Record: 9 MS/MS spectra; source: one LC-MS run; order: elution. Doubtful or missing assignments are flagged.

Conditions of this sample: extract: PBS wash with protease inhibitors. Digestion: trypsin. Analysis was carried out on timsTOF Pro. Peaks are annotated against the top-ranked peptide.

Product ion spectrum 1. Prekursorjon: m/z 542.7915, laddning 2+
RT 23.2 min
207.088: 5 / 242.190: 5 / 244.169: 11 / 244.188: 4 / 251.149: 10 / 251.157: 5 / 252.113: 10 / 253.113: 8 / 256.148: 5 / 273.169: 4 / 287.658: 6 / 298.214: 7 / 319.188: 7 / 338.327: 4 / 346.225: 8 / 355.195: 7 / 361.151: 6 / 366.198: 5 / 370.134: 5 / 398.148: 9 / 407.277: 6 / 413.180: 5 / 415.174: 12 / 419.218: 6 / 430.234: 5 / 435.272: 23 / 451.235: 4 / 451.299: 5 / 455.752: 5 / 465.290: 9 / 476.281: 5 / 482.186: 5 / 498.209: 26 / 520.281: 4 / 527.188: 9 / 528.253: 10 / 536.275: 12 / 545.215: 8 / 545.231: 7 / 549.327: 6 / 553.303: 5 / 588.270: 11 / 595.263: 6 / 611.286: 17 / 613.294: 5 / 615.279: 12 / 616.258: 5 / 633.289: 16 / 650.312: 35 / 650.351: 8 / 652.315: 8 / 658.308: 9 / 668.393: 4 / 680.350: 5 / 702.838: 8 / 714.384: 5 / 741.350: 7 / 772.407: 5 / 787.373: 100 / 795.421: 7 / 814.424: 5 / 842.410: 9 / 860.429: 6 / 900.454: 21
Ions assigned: 244.169 y2, 298.214 b3, 355.195 y3-18, 407.277 a4, 415.174 internal HNY, 435.272 b4, 536.275 y4, 633.289 y5-17, 650.312 y5, 787.373 y6, 900.454 y7
Candidate: AIIHNYT[+27.9949]PK (confidence 80%); AIIHNYTPK[+27.9949] (confidence 10%)

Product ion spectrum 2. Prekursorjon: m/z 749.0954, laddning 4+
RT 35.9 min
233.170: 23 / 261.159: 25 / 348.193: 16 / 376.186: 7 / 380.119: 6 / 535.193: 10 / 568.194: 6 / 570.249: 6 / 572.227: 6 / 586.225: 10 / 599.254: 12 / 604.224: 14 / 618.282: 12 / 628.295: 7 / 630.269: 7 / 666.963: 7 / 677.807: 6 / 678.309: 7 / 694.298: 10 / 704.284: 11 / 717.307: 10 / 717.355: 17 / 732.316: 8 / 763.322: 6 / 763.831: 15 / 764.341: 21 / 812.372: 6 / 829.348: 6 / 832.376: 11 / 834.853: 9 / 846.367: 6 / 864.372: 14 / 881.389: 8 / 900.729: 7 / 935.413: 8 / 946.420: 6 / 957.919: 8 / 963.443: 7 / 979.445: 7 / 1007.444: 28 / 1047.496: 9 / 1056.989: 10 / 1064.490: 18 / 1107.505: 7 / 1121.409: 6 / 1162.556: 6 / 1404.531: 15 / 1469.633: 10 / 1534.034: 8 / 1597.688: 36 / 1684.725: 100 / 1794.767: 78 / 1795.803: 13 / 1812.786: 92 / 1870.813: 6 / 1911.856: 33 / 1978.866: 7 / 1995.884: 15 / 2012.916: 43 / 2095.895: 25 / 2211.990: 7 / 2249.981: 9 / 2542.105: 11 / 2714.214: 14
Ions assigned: -
Candidate: none found

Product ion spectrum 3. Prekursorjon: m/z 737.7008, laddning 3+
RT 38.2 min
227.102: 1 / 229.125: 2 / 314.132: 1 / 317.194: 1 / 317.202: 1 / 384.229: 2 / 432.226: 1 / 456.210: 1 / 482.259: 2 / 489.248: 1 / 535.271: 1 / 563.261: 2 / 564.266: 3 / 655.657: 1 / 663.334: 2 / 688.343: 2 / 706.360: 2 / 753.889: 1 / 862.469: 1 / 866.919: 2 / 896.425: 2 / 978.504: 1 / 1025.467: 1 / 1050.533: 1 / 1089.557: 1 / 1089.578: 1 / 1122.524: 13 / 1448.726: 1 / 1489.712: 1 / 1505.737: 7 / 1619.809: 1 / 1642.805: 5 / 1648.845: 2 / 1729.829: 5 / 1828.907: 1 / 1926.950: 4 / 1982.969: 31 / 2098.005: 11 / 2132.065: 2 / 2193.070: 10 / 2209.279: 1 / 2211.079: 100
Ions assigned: -
Candidate: none found

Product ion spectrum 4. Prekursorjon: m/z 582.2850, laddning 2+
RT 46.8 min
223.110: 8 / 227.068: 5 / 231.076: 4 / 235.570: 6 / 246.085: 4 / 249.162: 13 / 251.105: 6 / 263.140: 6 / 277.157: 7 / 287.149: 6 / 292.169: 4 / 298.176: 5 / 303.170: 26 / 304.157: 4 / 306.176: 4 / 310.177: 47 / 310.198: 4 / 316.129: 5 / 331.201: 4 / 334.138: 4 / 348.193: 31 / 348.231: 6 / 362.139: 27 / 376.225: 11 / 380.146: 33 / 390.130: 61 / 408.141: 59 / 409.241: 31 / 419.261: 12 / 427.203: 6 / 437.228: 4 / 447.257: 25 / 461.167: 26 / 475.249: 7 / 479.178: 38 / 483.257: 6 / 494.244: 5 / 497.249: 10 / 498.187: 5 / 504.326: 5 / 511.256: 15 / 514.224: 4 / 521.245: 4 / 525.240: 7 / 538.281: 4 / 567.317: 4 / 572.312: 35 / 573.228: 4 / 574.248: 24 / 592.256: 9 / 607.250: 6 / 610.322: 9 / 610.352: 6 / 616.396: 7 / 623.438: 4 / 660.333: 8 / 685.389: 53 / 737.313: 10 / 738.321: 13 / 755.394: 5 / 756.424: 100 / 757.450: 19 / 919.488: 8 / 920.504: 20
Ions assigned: 227.068 b2-18, 263.140 internal YV, 310.177 y2, 348.193 internal YAI, 376.225 internal IYV, 380.146 a3, 390.130 b3-18, 408.141 b3, 409.241 y3, 447.257 internal AIYV, 461.167 b4-18, 479.178 b4, 511.256 internal YAIY, 572.312 y4, 574.248 b5-18, 592.256 b5, 685.389 y5, 737.313 b6-18, 756.424 y6, 919.488 y7
Candidate: [+27.9949]-ESYAIYVYK (confidence 75%); ES[+27.9949]YAIYVYK (confidence 15%)

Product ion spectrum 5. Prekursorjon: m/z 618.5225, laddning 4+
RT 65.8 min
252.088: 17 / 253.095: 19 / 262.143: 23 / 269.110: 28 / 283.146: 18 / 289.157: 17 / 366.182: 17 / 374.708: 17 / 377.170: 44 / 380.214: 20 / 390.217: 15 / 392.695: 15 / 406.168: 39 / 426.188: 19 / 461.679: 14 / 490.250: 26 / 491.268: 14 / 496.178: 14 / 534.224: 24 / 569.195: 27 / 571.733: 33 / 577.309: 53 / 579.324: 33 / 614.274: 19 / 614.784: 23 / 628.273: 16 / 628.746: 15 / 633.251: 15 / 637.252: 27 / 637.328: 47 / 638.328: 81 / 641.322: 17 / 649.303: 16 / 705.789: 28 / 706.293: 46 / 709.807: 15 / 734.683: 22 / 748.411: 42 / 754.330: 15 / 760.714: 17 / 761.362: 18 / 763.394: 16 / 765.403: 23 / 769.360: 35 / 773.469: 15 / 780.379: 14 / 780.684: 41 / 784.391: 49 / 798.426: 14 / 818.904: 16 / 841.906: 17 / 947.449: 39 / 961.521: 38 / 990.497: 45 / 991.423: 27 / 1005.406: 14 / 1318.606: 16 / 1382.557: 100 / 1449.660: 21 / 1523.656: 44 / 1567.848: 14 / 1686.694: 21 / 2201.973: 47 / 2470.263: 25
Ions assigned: -
Candidate: no reliable match

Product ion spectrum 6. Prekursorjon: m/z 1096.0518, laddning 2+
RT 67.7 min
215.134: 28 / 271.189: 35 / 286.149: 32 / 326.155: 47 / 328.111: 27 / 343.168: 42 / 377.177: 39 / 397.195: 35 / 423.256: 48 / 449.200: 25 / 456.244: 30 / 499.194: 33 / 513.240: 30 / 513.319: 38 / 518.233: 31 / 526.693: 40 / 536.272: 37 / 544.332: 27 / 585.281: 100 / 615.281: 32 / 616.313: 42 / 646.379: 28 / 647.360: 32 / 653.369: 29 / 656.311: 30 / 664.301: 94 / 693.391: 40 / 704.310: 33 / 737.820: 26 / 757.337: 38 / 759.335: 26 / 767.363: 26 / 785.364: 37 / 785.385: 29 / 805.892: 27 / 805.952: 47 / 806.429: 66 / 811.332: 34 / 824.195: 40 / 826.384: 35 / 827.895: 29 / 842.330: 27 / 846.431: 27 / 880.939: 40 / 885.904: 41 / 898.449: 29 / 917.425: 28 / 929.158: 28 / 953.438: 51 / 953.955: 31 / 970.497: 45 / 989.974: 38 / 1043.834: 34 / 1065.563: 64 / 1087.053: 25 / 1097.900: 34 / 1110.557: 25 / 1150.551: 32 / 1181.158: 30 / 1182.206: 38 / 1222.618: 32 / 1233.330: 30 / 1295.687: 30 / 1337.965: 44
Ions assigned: -
Candidate: not identified

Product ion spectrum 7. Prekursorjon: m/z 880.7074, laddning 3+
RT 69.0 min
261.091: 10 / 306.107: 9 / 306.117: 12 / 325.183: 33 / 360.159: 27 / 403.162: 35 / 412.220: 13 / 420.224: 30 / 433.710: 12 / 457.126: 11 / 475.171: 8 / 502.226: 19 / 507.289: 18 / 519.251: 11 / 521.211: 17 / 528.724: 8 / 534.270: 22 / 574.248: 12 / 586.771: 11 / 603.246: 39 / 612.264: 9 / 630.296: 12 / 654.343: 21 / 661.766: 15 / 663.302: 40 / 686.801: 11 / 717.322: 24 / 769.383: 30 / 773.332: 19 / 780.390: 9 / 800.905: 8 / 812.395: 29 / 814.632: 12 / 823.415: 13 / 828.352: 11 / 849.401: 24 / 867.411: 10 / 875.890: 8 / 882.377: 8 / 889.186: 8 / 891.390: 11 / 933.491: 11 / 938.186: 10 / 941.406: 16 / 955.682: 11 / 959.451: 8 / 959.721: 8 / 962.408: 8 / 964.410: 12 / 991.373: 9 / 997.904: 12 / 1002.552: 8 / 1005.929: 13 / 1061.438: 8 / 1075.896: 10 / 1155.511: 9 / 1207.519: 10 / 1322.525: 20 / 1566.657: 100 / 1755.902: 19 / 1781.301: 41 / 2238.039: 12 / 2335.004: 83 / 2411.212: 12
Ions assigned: 306.107 b2, 360.159 internal DPF, 403.162 b3, 412.220 internal PVQS, 420.224 y3, 502.226 b4, 534.270 y4, 603.246 internal PFDQD, 630.296 b5, 654.343 internal PVQSIE, 661.766 y10^2, 663.302 y5, 717.322 b6, 812.395 b7-18, 849.401 y6, 959.451 b8, 962.408 y15^2, 964.410 y7, 1005.929 y16^2, 1061.438 y8-18, 1207.519 y9, 1322.525 y10, 1566.657 y12, 2335.004 y19
Candidate: [+27.9949]-NYPVQSIEDPFDQDDWENWSK (confidence 90%)

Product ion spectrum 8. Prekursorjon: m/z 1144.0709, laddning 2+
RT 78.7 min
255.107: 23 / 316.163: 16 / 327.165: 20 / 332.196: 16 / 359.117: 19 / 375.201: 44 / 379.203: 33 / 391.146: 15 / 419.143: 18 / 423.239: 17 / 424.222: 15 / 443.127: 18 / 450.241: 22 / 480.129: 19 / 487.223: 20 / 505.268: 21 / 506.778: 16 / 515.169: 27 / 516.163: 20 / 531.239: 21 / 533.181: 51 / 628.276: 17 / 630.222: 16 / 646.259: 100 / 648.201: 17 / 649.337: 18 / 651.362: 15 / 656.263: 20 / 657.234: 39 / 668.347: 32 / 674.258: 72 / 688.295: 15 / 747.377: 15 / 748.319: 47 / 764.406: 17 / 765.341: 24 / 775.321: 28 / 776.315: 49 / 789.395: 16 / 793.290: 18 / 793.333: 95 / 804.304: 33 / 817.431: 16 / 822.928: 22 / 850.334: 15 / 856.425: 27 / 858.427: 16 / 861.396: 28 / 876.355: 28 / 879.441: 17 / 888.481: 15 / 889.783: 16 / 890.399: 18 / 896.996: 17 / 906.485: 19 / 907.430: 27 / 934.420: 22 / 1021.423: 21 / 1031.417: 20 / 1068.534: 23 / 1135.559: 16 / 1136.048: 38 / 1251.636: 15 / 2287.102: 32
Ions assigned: 379.203 y3, 450.241 y4, 657.234 b6-17, 668.347 y6, 804.304 b7-17, 856.425 y8, 934.420 b8, 1135.559 p-17^2
Candidate: SN[+0.9840]DENIFLSPISISTAFAMTK (confidence 50%); SNDEN[+0.9840]IFLSPISISTAFAMTK (confidence 15%)

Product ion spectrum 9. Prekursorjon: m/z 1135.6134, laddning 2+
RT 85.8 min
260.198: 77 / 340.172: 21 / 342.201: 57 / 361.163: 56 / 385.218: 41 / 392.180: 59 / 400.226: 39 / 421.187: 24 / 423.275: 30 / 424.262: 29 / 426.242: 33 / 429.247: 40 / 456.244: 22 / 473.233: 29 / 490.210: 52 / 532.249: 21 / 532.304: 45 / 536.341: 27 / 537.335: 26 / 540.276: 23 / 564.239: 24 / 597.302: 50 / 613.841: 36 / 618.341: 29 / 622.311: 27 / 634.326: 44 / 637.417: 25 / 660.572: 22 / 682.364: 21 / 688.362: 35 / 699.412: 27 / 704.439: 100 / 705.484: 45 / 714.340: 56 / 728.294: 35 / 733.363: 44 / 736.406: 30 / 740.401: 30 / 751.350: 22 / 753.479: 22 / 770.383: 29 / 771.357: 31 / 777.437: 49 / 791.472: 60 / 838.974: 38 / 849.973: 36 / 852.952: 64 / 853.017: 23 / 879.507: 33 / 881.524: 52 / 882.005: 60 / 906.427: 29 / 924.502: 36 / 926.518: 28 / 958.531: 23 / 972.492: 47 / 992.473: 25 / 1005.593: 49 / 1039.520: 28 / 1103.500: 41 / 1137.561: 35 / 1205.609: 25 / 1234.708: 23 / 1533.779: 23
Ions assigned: 260.198 y2, 342.201 internal LLN[+0.9840], 421.187 b3, 490.210 b4-18, 536.341 y4, 704.439 y6, 791.472 y7, 882.005 y16^2, 906.427 b8-18, 1005.593 y9
Candidate: FSWSPYGVLLN[+0.9840]TISPAIYLK (confidence 55%); FSWSPYGVLLNTISPAIYLK with an M+1 precursor (confidence 35%)